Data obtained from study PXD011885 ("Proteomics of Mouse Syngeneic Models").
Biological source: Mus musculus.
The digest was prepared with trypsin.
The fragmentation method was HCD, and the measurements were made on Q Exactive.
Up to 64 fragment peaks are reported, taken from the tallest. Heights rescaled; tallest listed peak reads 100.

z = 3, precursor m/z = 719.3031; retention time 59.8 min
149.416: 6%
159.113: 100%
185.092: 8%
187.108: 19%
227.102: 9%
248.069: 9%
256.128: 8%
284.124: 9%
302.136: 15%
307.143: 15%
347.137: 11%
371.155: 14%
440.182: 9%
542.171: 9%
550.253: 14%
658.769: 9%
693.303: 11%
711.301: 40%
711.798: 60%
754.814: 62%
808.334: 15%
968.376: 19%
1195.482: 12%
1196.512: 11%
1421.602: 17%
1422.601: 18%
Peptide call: SVDSC[Carbamidomethyl]VSPEGGLC[Carbamidomethyl]SGHGYC[Carbamidomethyl]K
Certainty: fairly high
Elemental formula: C86H134N26O33S3; Theoretical neutral mass: 2154.8769 Da; Backbone bonds with an ion: 8 of 19; Source protein: Integrin beta-7 (Itgb7, P26011); Protein positions: 601-620; Organism: Mus musculus
Fragment assignments: 159.11 [a(2)]; 185.09 [internal SP]; 187.11 [b(2)]; 227.10 [internal PE]; 248.07 [internal SC[Carbamidomethyl]]; 284.12 [b(3)-H2O]; 302.14 [b(3)]; 307.14 [y(2)]; 347.14 [internal SC[Carbamidomethyl]V]; 371.16 [b(4)-H2O]; 711.30 [y(13)++]; 711.80 [y(13)++ isotope]; 754.81 [y(14)++]; 808.33 [y(7)]; 968.38 [y(8)]; 1195.48 [y(11)]; 1421.60 [y(13)]; 1422.60 [y(13) isotope]